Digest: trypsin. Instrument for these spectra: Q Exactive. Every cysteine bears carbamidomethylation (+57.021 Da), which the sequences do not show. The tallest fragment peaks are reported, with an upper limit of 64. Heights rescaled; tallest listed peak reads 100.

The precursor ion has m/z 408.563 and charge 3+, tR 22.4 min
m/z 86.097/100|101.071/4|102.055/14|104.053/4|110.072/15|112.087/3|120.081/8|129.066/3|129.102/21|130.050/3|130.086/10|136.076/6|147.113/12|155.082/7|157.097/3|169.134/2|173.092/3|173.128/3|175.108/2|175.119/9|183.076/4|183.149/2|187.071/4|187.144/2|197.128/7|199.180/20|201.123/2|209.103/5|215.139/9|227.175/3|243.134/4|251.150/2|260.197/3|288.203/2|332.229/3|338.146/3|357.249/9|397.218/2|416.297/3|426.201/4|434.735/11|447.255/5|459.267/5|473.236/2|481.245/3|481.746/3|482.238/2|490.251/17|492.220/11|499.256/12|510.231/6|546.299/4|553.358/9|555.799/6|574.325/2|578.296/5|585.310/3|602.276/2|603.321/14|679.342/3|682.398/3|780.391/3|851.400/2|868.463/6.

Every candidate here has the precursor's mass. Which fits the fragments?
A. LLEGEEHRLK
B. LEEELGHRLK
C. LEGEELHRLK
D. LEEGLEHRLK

Select A (LLEGEEHRLK). b and y ion matches: 10 for A, 6 for B, 6 for C and 7 for D.

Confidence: firm
Peaks accounted for:
* 86.097 = Imm-L/I
* 102.055 = Imm-E
* 110.072 = Imm-H
* 112.087 = Imm-R-NH3
* 129.102 = y1-H2O
* 130.086 = y1-NH3
* 147.113 = y1
* 187.071 = int EG
* 199.180 = a2
* 215.139 = int LE-CO
* 227.175 = b2
* 243.134 = int LE
* 260.197 = y2
* 397.218 = y6-H2O²⁺
* 416.297 = y3
* 434.735 = y7²⁺
* 490.251 = y8-H2O²⁺
* 499.256 = y8²⁺
* 553.358 = y4
* 555.799 = y9²⁺
* 682.398 = y5
* 868.463 = y7
Another precursor seems to contribute: EAEITTMDGKK/3 at m/z 408.20, with y3 332.229, y4 447.255, y5 578.296, y6 679.342, y7 780.391